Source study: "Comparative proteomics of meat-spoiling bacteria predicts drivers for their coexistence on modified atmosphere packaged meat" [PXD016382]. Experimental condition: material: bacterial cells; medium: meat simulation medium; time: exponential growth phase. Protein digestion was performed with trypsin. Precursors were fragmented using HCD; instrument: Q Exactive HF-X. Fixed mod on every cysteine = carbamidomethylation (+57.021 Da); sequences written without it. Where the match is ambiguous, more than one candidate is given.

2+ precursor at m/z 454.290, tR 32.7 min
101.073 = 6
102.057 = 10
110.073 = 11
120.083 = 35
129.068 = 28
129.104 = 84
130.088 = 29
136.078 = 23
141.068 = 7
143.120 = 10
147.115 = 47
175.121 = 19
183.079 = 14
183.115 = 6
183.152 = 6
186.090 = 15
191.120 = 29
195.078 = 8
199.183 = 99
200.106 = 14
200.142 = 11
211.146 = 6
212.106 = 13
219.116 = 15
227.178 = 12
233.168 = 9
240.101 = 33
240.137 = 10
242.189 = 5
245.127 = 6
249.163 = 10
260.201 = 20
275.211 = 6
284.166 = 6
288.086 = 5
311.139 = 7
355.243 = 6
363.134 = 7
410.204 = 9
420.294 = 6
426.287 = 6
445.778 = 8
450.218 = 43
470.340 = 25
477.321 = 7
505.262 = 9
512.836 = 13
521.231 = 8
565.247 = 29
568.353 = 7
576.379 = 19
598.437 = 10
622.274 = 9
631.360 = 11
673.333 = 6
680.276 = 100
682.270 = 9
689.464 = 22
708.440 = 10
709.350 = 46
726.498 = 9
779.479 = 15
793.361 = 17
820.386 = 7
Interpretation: KATLAYIK, 90%
PTMs: none | Formula: C43H74N10O11 | Monoisotopic mass: 906.5539 Da | Intensity explained: 24% | Backbone bonds with an ion: 4 of 7 | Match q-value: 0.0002 | Species: Carnobacterium maltaromaticum
Fragment assignments: y1 at 147.115 | y2 at 260.201 | y6 at 708.440 | y7 at 779.479 | b2 at 200.142 | y1-H2O at 129.104 | y1-NH3 at 130.088 | y2-H2O at 242.189 | b2-NH3 at 183.115 | b3-NH3 at 284.166 | b6-NH3 at 631.360 | precursor-NH3^2 at 445.778 | imm(Y) at 136.078